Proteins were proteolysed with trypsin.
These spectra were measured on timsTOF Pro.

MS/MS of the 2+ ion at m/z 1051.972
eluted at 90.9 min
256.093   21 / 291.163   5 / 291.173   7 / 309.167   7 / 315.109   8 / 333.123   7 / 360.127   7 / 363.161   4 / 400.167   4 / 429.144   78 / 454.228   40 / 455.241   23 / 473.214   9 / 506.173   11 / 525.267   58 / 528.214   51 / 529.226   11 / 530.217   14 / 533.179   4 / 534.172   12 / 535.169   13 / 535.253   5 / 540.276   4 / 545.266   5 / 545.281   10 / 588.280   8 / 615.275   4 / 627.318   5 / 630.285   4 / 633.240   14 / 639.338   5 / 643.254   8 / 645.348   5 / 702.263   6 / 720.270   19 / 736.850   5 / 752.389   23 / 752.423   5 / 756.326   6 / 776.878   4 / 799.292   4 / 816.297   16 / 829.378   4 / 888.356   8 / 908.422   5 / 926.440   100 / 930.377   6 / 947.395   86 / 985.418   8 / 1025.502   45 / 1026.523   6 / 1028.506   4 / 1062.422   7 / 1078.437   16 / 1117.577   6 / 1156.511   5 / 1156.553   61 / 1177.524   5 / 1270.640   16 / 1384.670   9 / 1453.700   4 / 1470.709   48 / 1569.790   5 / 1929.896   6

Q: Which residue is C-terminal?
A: Residue: lysine (K).

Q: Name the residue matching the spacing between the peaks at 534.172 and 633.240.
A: The interval measures 99.068 and matches valine (V), residue mass 99.068.

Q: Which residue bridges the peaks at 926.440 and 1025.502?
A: The gap amounts to 99.062; the matching residue is valine (V) at residue mass 99.068.

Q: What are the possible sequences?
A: [Acetyl]-MEGC[Propionamide]VSNLMVC[Propionamide]NLAYSGK
Confidence: confident

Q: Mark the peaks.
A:
  291.163 y3
  360.127 b3
  454.228 y4
  506.173 a4
  525.267 y5
  534.172 b4
  633.240 b5
  702.263 b6-H2O
  720.270 b6
  752.389 y7
  776.878 y14-NH3 2+
  816.297 b7-H2O
  908.422 y8-H2O
  926.440 y8
  930.377 b8-NH3
  947.395 b8
  1025.502 y9
  1078.437 b9
  1156.553 y10
  1177.524 b10
  1453.700 y13-NH3
  1470.709 y13
  1569.790 y14
  1929.896 y17